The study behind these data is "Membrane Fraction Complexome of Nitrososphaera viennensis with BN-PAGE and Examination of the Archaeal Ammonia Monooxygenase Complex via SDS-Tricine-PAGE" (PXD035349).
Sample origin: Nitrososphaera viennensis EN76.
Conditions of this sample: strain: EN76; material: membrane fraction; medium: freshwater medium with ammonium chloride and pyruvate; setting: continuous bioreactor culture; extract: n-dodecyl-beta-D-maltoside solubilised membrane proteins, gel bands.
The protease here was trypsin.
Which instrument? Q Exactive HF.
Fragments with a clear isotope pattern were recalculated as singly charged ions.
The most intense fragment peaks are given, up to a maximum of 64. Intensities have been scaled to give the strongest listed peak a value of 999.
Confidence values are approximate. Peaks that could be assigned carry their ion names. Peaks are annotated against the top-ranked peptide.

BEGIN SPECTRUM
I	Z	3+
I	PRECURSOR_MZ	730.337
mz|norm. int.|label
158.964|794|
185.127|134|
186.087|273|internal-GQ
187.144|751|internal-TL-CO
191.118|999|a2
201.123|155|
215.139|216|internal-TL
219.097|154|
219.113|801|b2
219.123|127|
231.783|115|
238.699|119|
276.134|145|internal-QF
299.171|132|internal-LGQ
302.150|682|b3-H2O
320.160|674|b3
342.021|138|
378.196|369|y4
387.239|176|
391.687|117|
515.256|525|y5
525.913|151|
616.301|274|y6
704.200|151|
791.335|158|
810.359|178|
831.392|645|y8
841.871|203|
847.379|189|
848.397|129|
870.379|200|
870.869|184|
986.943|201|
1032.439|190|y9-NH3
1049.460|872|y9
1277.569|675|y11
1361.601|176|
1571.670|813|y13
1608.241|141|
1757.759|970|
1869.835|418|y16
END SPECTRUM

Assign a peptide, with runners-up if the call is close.
AFTLGQFM(ox)DIW(diox)SQTHSGSK
Match confidence: 0.90

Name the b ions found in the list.
b2 and b3.

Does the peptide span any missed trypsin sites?
None present.